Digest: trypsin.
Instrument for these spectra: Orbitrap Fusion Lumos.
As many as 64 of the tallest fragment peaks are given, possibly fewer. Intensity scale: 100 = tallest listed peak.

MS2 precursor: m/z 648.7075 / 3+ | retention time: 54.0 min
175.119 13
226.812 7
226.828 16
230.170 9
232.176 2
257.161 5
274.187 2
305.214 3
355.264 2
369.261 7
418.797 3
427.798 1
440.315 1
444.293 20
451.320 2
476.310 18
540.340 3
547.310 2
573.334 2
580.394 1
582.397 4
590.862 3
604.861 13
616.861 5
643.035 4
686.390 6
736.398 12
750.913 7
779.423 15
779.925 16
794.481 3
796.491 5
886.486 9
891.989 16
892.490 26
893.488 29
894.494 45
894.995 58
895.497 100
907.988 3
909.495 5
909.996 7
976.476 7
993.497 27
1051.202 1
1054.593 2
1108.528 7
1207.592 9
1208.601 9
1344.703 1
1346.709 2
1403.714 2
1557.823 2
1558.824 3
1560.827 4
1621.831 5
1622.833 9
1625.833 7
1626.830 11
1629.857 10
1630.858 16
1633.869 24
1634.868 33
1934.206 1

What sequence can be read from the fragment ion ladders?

The uncharged mass of the precursor at m/z 648.7075 (3+) is 1943.101 Da.

Starting from water plus a proton (19.018), the y series reads from the C-terminus:
y1 175.119: +156.101 = R
y2 274.187: +99.068 = V
y4 444.293: +170.106 = a mass that would fit A + V, or G + L/I
y5 573.334: +129.041 = E
y6 736.398: +163.064 = Y
y8 993.497: +257.099 = a mass that would fit A + W, or E + Q
y9 1108.528: +115.031 = D
y10 1207.592: +99.064 = V
Mass difference, last y ion to MH+: 736.52 = K(+304.21) with the terminal +304.21

These singly charged ions give only part of the sequence: (tmtpro)-K(tmtpro)VD[257.099 Da]YE[170.106 Da]VR.

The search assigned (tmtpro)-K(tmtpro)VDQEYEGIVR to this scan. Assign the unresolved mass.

257.099 Da is QE, whose residues add up to 257.101.
170.106 Da is GI, whose residues add up to 170.106.
The peptide's calculated mass is 1943.097 Da.

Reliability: near certain
Fragment matches: y(8) 993.497, y(4) 444.293, b(3)^2 476.310, b(8)^2 iso1 779.925, b(8)^2 779.423, b(5)^2 604.861, y(1) 175.119, y(6) 736.398, y(10) iso1 1208.601, y(10) 1207.592, b(1)^2 369.261, y(8)-NH3 976.476, y(9) 1108.528, b(7)^2 750.913, b(6)^2 686.390, y(2)-NH3 257.161, parent-NH3^3 643.035, b(4)^2 540.340, b(2)^2 418.797, intact tag 305.214, y(5) 573.334, y(2) 274.187